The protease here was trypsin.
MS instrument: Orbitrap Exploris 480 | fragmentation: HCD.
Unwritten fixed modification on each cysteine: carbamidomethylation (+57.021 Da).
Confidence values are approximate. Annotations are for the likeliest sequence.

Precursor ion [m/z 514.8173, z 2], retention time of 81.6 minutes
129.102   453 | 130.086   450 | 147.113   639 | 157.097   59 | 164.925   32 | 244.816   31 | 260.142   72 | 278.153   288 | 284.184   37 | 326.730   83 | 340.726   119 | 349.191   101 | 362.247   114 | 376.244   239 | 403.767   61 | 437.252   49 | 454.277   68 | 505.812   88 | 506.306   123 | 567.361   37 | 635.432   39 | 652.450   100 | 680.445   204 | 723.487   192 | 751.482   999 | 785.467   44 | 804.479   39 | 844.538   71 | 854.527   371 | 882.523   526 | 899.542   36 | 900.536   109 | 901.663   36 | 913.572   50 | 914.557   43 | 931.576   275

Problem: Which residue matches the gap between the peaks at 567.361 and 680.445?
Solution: The residue mass of leucine or isoleucine (L/I) is 113.084, which matches the gap of 113.084.

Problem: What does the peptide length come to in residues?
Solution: Number of residues: 9.

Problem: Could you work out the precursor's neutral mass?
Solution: Result 1027.620 Da; calc: (m/z − 1.00728) × 2.

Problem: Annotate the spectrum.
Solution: 147.113 [y1]; 278.153 [y2]; 349.191 [y3]; 844.538 [y7]; 931.576 [y8]; 454.277 [b4]; 567.361 [b5]; 284.184 [b5++]; 680.445 [b6]; 340.726 [b6++]; 751.482 [b7]; 376.244 [b7++]; 882.523 [b8]; 129.102 [y1-H2O]; 130.086 [y1-NH3]; 260.142 [y2-H2O]; 913.572 [y8-H2O]; 914.557 [y8-NH3]; 437.252 [b4-NH3]; 157.097 [a2]; 652.450 [a6]; 723.487 [a7]; 854.527 [a8]; 505.812 [precursor-H2O++]; 506.306 [precursor-NH3++]

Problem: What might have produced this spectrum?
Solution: PSLRILAMK
Estimated confidence: firm